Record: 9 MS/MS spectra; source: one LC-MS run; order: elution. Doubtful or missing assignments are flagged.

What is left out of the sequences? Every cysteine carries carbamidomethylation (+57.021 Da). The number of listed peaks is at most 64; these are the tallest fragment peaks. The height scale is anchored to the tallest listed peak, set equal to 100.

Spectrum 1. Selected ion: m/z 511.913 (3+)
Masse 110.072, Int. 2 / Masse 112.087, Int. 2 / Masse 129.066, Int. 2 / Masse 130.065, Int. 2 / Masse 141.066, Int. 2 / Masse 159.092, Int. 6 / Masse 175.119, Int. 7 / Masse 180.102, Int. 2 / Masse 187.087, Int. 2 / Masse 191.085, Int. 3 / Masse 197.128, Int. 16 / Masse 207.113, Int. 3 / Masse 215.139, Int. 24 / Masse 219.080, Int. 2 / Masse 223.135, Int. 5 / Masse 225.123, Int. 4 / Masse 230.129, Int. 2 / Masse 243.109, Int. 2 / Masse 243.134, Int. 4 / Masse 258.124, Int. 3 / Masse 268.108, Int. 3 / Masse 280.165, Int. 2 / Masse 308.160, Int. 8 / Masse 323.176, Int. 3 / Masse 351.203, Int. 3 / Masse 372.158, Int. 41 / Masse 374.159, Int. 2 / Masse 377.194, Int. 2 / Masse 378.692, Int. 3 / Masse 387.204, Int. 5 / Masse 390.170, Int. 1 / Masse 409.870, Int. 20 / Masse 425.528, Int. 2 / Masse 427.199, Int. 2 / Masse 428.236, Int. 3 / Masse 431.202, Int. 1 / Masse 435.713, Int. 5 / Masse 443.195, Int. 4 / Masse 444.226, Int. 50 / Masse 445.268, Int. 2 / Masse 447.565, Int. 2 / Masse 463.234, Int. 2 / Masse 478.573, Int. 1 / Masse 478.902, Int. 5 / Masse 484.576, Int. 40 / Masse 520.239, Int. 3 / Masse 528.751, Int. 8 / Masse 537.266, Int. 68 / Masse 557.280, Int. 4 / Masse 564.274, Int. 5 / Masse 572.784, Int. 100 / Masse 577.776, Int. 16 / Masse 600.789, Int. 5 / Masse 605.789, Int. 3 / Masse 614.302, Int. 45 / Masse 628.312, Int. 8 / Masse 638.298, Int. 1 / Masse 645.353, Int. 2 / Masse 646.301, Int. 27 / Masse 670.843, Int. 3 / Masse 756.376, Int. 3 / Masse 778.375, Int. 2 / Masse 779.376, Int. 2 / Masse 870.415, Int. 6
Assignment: ELM(ox)AWNQAENRR
Match confidence: 0.99
Cleavages seen: 8 of 11
Interpreted peaks: 112.087: imm. R-NH3; 159.092: imm. W; 175.119: y1; 191.085: int(M(ox)A-CO); 215.139: a2; 219.080: int(M(ox)A); 223.135: y3 2+; 225.123: b2-H2O; 230.129: int(AW-CO); 243.109: int(NQ); 243.134: b2; 258.124: int(AW); 323.176: y5 2+; 372.158: b3-H2O; 378.692: y6-NH3 2+; 387.204: y6 2+; 390.170: b3; 428.236: y3-NH3; 431.202: y10 3+; 435.713: y7-NH3 2+; 443.195: b4-H2O; 444.226: y7 2+; 528.751: y8-NH3 2+; 537.266: y8 2+; 557.280: y4-NH3; 564.274: y9-NH3 2+; 572.784: y9 2+; 614.302: y10-CH4SO 2+; 628.312: y5-NH3; 646.301: y10 2+; 756.376: y6-NH3; 870.415: y7-NH3

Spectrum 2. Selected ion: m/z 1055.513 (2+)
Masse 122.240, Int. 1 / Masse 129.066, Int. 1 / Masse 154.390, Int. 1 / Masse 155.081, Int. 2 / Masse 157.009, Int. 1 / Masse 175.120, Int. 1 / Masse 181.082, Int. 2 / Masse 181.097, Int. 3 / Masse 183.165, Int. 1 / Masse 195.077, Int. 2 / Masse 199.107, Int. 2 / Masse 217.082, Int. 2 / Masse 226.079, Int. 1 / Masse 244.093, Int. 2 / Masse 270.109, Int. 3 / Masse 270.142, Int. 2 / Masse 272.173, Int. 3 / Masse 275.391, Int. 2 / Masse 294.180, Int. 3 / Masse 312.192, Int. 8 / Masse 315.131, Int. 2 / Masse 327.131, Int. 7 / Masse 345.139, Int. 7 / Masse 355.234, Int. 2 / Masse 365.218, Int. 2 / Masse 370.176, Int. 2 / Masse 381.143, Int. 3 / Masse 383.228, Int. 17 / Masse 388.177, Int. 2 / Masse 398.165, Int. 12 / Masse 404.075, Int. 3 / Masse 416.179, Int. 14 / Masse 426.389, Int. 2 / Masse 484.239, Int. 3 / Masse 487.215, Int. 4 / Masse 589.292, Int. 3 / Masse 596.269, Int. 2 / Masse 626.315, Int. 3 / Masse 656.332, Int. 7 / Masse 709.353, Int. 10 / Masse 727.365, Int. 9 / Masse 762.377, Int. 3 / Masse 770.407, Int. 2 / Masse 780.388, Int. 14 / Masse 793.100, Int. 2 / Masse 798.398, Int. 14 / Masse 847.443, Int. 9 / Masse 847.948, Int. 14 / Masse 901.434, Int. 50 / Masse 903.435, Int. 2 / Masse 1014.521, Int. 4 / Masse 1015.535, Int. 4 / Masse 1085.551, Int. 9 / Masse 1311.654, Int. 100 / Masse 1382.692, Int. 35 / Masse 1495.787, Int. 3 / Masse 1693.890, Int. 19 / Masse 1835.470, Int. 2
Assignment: GADTAPTLAPEALPSQGEVER picked at isotope +1
Match confidence: 0.90
Cleavages seen: 12 of 20
Interpreted peaks: 129.066: b2; 175.120: y1; 181.097: int(PT-H2O); 199.107: int(PT); 217.082: int(DT); 226.079: b3-H2O; 244.093: b3; 294.180: int(PTL-H2O); 312.192: int(PTL); 315.131: int(QGE); 327.131: b4-H2O; 345.139: b4; 383.228: int(APTL); 398.165: b5-H2O; 416.179: b5; 589.292: y5; 596.269: b7-H2O; 656.332: y12 2+; 709.353: b8-H2O; 727.365: b8; 770.407: a9; 780.388: b9-H2O; 798.398: b9; 847.443: y16 2+; 847.948: y16 2+ isotope; 901.434: y8; 1014.521: y9; 1085.551: y10; 1311.654: y12; 1382.692: y13; 1495.787: y14; 1693.890: y16

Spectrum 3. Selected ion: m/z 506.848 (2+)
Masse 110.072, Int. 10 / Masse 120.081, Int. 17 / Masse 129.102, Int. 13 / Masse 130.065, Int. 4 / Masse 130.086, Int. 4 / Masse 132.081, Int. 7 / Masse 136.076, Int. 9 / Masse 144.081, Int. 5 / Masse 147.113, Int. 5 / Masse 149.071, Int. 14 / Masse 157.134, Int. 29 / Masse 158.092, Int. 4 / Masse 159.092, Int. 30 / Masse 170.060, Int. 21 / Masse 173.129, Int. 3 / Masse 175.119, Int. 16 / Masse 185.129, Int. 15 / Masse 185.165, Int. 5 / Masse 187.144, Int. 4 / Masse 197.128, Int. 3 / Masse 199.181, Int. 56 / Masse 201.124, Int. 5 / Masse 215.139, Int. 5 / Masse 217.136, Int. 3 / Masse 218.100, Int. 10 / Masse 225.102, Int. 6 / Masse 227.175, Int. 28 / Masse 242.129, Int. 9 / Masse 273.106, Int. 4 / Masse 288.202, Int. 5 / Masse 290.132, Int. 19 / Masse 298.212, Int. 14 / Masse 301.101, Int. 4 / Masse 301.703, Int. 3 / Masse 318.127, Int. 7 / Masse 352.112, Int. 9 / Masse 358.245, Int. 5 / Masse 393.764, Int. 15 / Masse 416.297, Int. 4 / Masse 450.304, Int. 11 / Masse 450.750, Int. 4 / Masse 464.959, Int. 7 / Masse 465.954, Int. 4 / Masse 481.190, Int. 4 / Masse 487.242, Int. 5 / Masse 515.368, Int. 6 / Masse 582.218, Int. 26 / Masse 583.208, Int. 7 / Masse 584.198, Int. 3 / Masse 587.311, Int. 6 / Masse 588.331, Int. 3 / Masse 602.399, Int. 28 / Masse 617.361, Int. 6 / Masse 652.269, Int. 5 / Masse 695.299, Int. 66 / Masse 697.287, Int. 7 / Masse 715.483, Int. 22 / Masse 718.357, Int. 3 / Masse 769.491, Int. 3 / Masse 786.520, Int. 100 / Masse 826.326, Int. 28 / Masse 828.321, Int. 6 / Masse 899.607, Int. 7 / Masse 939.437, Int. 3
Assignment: IIALSVKIR
Match confidence: 0.99
Cleavages seen: 8 of 8
Interpreted peaks: 157.134: int(IA-CO); 158.092: y1-NH3; 173.129: int(LS-CO); 175.119: y1; 185.129: int(IA); 199.181: a2; 201.124: int(LS); 227.175: b2; 288.202: y2; 298.212: b3; 301.703: y5 2+; 358.245: y6 2+; 393.764: y7 2+; 416.297: y3; 450.304: y8 2+; 515.368: y4; 602.399: y5; 715.483: y6; 769.491: y7-NH3; 786.520: y7; 899.607: y8

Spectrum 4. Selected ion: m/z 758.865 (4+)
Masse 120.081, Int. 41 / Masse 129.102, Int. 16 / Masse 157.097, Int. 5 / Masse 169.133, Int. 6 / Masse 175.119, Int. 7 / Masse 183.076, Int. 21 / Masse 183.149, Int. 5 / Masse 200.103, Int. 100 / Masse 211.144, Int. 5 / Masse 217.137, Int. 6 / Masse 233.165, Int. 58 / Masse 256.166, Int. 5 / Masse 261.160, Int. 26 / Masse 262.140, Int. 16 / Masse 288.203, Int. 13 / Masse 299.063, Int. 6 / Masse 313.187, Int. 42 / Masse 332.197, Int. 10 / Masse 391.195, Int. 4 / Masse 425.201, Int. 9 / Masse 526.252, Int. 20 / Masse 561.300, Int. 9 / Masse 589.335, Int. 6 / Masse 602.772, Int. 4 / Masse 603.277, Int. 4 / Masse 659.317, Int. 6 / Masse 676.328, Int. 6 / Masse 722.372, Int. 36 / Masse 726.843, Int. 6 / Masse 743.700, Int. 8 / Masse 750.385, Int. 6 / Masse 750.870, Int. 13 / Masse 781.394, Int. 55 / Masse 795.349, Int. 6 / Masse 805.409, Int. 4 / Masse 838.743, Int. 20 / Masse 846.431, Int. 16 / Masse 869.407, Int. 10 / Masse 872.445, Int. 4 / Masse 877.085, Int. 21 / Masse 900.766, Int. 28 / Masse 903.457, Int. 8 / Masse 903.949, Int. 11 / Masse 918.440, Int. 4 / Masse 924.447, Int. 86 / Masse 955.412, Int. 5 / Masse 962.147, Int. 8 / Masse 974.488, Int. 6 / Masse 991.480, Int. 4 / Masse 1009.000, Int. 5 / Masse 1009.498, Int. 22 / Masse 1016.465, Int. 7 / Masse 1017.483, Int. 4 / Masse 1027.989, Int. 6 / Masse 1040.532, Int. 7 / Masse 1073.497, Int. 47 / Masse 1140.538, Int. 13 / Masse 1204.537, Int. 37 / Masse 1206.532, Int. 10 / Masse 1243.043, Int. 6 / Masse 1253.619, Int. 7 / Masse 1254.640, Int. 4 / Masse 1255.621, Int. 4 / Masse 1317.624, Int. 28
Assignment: FLAADGDPARPDGSWTFAQRPTEQELR picked at isotope +1
Match confidence: 0.55
Other possibilities: FLAADGDPARPDGSWTFAQ(deam)RPTEQELR (confidence 0.35)
Interpreted peaks, assuming the first: 120.081: imm. F; 175.119: y1; 233.165: a2; 256.166: int(LAA); 261.160: b2; 288.203: y2; 332.197: b3; 781.394: y20 3+; 838.743: y22 3+; 872.445: y7; 877.085: y23 3+; 900.766: y24 3+; 903.457: y15 2+; 924.447: y25 3+; 962.147: y26 3+; 1009.498: y17 2+

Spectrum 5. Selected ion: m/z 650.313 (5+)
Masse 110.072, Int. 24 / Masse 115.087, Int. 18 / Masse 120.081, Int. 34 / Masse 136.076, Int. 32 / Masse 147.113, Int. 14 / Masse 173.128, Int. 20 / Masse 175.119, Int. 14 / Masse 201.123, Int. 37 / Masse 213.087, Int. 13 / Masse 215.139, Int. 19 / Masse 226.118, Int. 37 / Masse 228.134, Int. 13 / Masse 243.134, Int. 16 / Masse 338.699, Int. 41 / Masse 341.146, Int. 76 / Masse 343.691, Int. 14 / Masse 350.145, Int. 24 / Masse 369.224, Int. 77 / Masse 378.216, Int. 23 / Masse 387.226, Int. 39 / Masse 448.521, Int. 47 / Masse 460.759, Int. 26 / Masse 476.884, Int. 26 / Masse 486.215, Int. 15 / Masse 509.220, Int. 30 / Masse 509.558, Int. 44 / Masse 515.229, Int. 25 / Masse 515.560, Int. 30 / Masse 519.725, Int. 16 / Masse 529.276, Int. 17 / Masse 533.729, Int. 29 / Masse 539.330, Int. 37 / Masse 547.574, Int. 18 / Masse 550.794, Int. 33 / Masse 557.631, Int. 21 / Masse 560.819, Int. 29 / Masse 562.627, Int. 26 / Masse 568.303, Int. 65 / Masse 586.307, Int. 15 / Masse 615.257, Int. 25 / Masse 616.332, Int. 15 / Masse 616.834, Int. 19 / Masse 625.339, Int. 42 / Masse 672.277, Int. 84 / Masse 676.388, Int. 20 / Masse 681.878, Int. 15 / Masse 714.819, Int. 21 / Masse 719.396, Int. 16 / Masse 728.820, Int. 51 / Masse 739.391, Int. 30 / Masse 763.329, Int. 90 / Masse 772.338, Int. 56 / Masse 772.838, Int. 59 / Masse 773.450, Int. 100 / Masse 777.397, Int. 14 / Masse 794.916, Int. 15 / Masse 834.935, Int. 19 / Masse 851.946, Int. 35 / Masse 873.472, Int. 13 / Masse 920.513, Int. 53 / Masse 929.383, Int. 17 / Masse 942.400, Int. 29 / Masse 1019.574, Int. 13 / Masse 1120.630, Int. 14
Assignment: (ac)-HGDQHEGQHYNISPQDLETVFPHGLPPR
Match confidence: 0.90
Cleavages seen: 12 of 27
Interpreted peaks: 110.072: imm. H; 120.081: imm. F; 136.076: imm. Y; 175.119: y1; 338.699: y6 2+; 341.146: int(PQD); 369.224: y3; 387.226: y7 2+; 460.759: y8 2+; 539.330: y5; 560.819: y10 2+; 568.303: y15 3+; 616.332: y11-H2O 2+; 616.834: y11-NH3 2+; 625.339: y11 2+; 676.388: y6; 681.878: y12 2+; 739.391: y13 2+; 773.450: y7; 794.916: y14-NH3 2+; 851.946: y15 2+; 920.513: y8; 1019.574: y9; 1120.630: y10

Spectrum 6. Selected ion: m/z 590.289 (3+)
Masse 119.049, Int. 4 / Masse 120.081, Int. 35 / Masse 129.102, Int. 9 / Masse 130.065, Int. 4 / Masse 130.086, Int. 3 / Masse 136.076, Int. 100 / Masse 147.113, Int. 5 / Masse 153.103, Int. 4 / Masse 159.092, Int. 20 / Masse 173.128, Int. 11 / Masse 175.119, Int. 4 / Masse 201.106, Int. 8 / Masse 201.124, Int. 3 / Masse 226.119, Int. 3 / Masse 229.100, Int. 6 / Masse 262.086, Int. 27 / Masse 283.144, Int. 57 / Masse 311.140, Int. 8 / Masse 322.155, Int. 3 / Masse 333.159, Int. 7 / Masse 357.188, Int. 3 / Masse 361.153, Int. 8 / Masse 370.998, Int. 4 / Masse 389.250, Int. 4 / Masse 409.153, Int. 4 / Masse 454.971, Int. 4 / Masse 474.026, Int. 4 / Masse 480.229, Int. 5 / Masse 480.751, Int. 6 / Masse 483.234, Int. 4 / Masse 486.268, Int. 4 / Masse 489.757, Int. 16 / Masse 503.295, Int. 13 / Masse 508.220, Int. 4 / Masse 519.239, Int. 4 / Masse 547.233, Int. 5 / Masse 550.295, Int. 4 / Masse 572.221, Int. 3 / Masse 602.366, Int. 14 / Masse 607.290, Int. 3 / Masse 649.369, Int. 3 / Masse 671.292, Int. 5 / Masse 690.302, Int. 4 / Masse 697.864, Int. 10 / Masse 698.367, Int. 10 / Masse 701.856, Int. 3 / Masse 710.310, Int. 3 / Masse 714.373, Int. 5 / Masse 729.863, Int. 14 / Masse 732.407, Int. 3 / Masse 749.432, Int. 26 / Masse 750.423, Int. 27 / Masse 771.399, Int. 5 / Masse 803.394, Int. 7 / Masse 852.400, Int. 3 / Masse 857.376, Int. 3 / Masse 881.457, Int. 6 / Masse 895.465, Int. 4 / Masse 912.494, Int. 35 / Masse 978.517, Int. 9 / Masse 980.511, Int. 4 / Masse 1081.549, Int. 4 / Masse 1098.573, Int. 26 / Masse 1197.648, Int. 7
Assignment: YFGGM(ox)VWYFVNNKK
Match confidence: 0.99
Cleavages seen: 10 of 13
Interpreted peaks: 120.081: imm. F; 129.102: y1-H2O; 130.086: y1-NH3; 136.076: imm. Y; 147.113: y1; 159.092: imm. W; 262.086: int(GGM(ox)); 283.144: a2; 311.140: b2; 357.188: int(NNK); 361.153: int(GGM(ox)V); 389.250: y3; 409.153: int(FGGM(ox)); 486.268: y4-NH3; 503.295: y4; 508.220: b5-CH4SO; 572.221: b5; 602.366: y5; 607.290: b6-CH4SO; 671.292: b6; 697.864: y12-CH4SO 2+; 698.367: y12-CH4SO 2+ isotope; 729.863: y12 2+; 732.407: y6-NH3; 749.432: y6; 771.399: y13-CH4SO 2+; 803.394: y13 2+; 857.376: b7; 895.465: y7-NH3; 912.494: y7; 1081.549: y8-NH3; 1098.573: y8; 1197.648: y9

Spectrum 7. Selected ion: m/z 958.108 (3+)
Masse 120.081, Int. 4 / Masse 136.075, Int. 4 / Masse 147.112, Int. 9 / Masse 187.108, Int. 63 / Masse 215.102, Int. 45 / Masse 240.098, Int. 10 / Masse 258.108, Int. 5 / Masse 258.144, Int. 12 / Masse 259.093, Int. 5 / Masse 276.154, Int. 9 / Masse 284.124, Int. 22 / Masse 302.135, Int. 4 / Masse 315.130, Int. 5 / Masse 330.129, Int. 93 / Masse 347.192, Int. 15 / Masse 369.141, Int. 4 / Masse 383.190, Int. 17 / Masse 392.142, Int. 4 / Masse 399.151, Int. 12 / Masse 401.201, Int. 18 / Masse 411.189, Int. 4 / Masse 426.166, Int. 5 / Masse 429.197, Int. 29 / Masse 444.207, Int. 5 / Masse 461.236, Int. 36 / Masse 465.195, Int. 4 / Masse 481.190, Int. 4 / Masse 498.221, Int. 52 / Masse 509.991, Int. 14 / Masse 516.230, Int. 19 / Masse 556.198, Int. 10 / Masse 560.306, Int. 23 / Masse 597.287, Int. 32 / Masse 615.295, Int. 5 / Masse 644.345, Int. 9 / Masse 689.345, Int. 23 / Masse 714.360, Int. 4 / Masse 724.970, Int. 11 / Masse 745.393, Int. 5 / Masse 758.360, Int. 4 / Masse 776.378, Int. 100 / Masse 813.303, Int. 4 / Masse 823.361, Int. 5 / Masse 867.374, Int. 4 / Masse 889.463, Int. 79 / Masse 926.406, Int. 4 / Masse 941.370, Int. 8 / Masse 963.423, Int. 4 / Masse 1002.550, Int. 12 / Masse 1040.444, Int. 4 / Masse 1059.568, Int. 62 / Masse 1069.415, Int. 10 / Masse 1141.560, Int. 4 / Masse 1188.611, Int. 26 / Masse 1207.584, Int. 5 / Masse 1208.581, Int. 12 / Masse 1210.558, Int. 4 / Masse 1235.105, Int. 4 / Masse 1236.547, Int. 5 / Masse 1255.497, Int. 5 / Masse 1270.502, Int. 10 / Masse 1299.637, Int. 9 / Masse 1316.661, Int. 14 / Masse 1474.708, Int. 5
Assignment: DVDVSVYDFEEEQQEGLLSEVNAEK picked at isotope +1
Match confidence: 0.90
Cleavages seen: 17 of 24
Interpreted peaks: 120.081: imm. F; 136.075: imm. Y; 147.112: y1; 187.108: a2; 215.102: b2; 240.098: int(EQ-H2O); 258.108: int(EQ); 258.144: y2-H2O; 259.093: int(EE); 276.154: y2; 302.135: a3; 315.130: int(QEG); 330.129: b3; 347.192: y3; 392.142: int(DFE); 401.201: a4; 411.189: b4-H2O; 426.166: int(YDF); 429.197: b4; 444.207: y4-NH3; 461.236: y4; 465.195: int(SVYD); 498.221: b5-H2O; 516.230: b5; 560.306: y5; 597.287: b6-H2O; 615.295: b6; 689.345: y6; 714.360: y13-NH3 2+; 758.360: y7-H2O; 776.378: y7; 889.463: y8; 1002.550: y9; 1059.568: y10; 1188.611: y11; 1299.637: y12-NH3; 1316.661: y12

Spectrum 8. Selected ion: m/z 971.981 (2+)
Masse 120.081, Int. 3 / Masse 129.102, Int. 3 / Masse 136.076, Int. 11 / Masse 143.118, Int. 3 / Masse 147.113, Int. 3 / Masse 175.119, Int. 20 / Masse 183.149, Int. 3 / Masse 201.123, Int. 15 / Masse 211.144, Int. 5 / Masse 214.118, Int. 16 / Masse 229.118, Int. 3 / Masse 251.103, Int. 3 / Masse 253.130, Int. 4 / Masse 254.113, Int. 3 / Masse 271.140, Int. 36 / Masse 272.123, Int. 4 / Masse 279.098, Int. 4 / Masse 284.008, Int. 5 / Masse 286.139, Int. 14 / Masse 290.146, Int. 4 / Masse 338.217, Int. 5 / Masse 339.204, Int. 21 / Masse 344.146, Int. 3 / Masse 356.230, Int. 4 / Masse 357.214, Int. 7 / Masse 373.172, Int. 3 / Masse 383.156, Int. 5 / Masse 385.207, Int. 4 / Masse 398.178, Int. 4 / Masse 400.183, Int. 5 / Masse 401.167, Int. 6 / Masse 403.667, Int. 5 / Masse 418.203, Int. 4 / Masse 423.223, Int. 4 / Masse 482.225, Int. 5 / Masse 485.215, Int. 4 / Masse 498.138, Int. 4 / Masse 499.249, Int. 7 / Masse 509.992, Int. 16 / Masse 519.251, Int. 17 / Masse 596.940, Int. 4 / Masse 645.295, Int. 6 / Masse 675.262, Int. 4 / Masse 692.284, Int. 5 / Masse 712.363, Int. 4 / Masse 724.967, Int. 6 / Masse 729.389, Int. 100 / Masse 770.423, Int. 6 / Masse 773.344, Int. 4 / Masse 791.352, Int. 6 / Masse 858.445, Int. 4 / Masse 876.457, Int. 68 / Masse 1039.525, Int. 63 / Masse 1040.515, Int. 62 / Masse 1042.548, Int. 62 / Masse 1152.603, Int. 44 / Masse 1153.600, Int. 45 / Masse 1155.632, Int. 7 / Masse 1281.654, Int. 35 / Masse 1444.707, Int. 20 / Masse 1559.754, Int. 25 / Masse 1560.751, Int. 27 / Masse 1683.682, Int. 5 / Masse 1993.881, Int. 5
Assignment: VNGIDYQ(deam)LYFPITQDR
Match confidence: 0.99
Cleavages seen: 12 of 15
Interpreted peaks: 120.081: imm. F; 136.076: imm. Y; 175.119: y1; 183.149: int(PI-CO); 201.123: int(ID-CO); 211.144: int(PI); 214.118: b2; 229.118: int(ID); 251.103: int(DY-CO); 253.130: b3-H2O; 254.113: b3-NH3; 271.140: b3; 279.098: int(DY); 286.139: int(GID); 290.146: y2; 400.183: int(NGID); 418.203: y3; 482.225: b5-NH3; 499.249: b5; 519.251: y4; 712.363: y6-NH3; 729.389: y6; 773.344: b7-H2O; 791.352: b7; 858.445: y7-H2O; 876.457: y7; 1039.525: y8; 1152.603: y9; 1153.600: y9 isotope; 1281.654: y10; 1444.707: y11

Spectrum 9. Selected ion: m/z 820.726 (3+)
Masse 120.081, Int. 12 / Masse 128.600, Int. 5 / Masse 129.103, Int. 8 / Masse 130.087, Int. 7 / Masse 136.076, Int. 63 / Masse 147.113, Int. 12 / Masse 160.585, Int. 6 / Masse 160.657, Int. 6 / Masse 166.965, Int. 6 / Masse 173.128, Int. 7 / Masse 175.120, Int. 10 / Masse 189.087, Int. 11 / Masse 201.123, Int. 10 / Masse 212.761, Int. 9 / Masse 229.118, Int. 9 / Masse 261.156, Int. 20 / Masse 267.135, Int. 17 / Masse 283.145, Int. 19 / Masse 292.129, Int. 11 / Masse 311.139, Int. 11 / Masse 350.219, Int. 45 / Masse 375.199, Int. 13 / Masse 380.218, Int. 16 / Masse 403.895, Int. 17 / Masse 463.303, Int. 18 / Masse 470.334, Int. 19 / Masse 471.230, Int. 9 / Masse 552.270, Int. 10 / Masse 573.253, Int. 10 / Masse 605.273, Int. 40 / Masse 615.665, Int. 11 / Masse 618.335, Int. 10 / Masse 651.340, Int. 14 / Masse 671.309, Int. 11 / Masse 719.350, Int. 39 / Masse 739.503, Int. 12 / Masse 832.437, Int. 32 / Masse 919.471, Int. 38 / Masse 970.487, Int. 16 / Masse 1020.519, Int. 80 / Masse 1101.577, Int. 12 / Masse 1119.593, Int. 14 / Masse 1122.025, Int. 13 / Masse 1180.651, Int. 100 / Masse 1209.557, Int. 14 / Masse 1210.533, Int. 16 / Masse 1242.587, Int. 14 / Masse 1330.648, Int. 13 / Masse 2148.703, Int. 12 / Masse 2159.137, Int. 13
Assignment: TSTSNVEQYQAMVTSLEESLNK picked at isotope +1
Match confidence: 0.90
Cleavages seen: 9 of 21
Interpreted peaks: 129.103: y1-H2O; 130.087: y1-NH3; 136.076: imm. Y; 147.113: y1; 189.087: b2; 261.156: y2; 573.253: b6-NH3; 719.350: y6; 832.437: y7; 919.471: y8; 1020.519: y9; 1101.577: y10-H2O; 1119.593: y10; 1209.557: b11

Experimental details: The sample analysed here came from Homo sapiens. Protein cleavage by trypsin. Note that fragmentation was by HCD.